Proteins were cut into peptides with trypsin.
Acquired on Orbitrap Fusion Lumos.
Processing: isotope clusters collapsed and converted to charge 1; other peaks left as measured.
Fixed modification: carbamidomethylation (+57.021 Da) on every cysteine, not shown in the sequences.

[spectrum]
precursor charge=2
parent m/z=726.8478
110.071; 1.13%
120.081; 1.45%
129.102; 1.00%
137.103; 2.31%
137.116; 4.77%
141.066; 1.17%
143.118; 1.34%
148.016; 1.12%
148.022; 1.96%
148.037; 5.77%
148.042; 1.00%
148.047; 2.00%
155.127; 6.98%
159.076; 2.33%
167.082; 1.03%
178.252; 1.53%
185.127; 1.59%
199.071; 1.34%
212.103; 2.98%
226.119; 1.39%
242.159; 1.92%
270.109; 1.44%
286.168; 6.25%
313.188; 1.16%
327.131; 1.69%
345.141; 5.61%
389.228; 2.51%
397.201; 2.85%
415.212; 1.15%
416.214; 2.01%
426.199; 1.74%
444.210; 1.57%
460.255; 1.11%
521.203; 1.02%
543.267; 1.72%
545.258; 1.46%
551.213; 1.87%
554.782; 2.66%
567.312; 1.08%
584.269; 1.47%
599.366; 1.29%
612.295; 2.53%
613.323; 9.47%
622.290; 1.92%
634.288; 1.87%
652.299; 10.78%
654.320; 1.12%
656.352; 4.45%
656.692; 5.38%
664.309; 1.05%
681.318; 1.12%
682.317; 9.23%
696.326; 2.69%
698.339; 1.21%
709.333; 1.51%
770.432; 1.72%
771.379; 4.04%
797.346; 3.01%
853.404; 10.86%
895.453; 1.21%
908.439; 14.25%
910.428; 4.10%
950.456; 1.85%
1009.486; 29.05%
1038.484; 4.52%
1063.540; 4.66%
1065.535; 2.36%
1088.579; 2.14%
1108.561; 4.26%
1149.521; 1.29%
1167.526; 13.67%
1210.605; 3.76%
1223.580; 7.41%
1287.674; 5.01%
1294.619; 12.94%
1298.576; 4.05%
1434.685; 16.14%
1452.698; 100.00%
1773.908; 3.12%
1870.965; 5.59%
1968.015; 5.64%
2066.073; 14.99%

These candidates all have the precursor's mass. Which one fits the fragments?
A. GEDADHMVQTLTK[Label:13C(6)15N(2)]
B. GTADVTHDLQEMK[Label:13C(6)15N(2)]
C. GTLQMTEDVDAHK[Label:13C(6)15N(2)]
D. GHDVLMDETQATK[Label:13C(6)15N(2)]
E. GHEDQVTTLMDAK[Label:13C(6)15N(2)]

B

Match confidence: confident
Fragment assignments: y1 +K[Label:13C(6)15N(2)] 155.127, y2 +M 286.168, y3 +E 415.212, y4 +Q 543.267, y5 +L 656.352, y6 +D 771.379, y7 +H 908.439, y8 +T 1009.486, y9 +V 1108.561, y9++ 554.782, y10 +D 1223.580, y10++ 612.295, y11 +A 1294.619, y12++ +T 698.339, b2 +GT 159.076, b4 +AD 345.141, b5 +V 444.210, b6 +T 545.258, b7 +H 682.317, b8 +D 797.346, b9 +L 910.428, b10 +Q 1038.484, b11 +E 1167.526, b11++ 584.269, b12 +M 1298.576, y1-H2O 137.116, y3-H2O 397.201, b2-H2O 141.066, b3-H2O 212.103, b4-H2O 327.131, b5-H2O 426.199, b7-H2O 664.309, b11-H2O 1149.521, a5 416.214, a7 654.320, precursor 1452.698, H immonium 110.071